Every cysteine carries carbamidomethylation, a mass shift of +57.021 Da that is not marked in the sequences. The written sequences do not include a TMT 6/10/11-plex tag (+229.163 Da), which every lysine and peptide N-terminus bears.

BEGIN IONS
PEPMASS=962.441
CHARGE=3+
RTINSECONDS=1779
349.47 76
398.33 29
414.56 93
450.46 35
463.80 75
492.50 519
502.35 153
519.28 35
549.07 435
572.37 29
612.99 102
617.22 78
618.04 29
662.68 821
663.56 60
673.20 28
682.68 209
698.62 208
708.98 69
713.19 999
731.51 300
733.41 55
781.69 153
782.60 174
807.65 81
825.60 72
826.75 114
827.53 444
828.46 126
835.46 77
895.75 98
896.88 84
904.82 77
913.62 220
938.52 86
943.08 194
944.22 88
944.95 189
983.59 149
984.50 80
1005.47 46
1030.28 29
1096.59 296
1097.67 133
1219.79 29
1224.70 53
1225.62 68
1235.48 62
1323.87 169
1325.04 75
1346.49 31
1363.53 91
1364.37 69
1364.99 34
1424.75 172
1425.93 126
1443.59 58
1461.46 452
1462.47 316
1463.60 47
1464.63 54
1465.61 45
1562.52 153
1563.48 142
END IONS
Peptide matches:
  ASNPVEVGIQVTPEDDDCLS(ph)TSSR [55%]
  ASNPVEVGIQVTPEDDDCLSTS(ph)SR [20%]
  ASNPVEVGIQVTPEDDDCLSTSS(ph)R [20%]
  ASNPVEVGIQVTPEDDDCLST(ph)SSR [10%]
Precursor neutral mass: 2884.301 Da
Matched peaks, taking the likeliest candidate:
mz,ion
414.56,b(6)^2+
450.46,y(4)
492.50,b(8)^2+
502.35,b(3)
519.28,y(5)-98
549.07,b(9)^2+
612.99,b(10)^2+
617.22,y(5)
618.04,y(5) M+1
662.68,b(11)^2+
682.68,y(12)-98^2+ or y(11)^2+
698.62,b(5)
713.19,b(12)^2+
731.51,y(12)^2+
781.69,y(13)^2+
827.53,b(6)
828.46,b(6) M+1
895.75,y(15)^2+
943.08,y(16)-18^2+
983.59,b(8)
984.50,b(8) M+1
1005.47,y(8)
1030.28,y(18)^2+
1096.59,b(9)
1097.67,b(9) M+1
1224.70,b(10)
1235.48,y(10)
1323.87,b(11)
1325.04,b(11) M+1
1346.49,y(11)-18
1363.53,y(12)-98
1424.75,b(12)
1425.93,b(12) M+1
1443.59,y(12)-18
1461.46,y(12)
1462.47,y(12) M+1
1464.63,y(13)-98
1465.61,y(13)-98 M+1
1562.52,y(13)
1563.48,y(13) M+1

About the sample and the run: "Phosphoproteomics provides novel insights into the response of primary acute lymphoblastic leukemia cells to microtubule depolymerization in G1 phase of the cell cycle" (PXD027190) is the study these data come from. Origin (species): Homo sapiens. The proteins had been digested by trypsin. The spectra were recorded on Orbitrap Fusion Lumos. Fragment tolerance: 0.5 m/z.